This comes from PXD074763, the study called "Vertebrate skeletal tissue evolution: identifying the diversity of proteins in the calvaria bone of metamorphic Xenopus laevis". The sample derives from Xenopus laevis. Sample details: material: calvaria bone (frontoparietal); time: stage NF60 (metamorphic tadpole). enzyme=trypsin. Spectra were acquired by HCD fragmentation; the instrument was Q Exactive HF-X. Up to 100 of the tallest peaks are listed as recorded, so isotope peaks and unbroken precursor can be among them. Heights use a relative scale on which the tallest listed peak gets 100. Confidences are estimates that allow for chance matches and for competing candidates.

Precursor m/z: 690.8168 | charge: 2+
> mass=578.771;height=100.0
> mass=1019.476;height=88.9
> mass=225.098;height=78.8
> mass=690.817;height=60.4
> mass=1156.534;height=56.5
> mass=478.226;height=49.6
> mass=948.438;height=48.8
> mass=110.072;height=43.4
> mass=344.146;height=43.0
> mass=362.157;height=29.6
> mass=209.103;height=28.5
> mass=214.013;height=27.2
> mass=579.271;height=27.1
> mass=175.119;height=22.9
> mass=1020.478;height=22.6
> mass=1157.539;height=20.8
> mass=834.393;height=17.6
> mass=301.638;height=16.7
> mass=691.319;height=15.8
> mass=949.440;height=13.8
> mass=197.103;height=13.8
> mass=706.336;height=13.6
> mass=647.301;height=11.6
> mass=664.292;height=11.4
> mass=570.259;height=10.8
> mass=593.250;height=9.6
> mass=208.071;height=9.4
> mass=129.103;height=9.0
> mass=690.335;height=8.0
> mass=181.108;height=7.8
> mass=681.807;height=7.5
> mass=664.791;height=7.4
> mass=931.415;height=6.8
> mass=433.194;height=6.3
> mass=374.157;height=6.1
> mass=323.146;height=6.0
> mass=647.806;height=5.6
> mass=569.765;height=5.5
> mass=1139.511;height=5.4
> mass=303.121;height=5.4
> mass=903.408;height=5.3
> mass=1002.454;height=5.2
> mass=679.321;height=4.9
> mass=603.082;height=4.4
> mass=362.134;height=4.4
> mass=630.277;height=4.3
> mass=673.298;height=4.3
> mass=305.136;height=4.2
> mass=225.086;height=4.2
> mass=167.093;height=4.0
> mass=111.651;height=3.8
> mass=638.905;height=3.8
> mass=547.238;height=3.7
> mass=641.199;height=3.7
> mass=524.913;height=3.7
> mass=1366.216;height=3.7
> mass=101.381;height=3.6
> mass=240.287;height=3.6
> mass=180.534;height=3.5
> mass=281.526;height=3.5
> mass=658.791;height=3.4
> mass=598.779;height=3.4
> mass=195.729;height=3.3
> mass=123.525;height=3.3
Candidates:
1. SHHANQIDSSER (high)
Modifications: none | Precursor error: +0.9 ppm | Explained intensity: 83% | Backbone bonds with an ion: 9 of 11 | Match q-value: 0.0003 | Protein match: Secretogranin-1 (chgb.S, A0A1L8G1P6) | Location: 278-289 | Neutral mass: 1379.619 Da | Order taken from the database: S9-E11
Peak labels: 578.77: y10²⁺, 1019.48: y9, 225.10: b2, 690.82: p²⁺, 1156.53: y10, 478.23: y4, 948.44: y8, 110.07: immonium H, 344.15: b3-H2O, 362.16: b3, 209.10: internal HA, 579.27: y10²⁺ iso1, 175.12: y1, 1020.48: y9 iso1, 1157.54: y10 iso1, 834.39: y7, 691.32: p²⁺ iso1, 949.44: y8 iso1, 197.10: a2, 706.34: y6, 647.30: y11²⁺, 570.26: y10-NH3²⁺, 593.25: y5, 181.11: internal HA-CO, 681.81: p-H2O²⁺, 931.42: y8-NH3, 433.19: b4, 323.15: internal HAN, 647.81: y11²⁺ iso1, 569.77: y10-H2O²⁺, 1139.51: y10-NH3, 903.41: b8, 1002.45: y9-NH3, 547.24: b5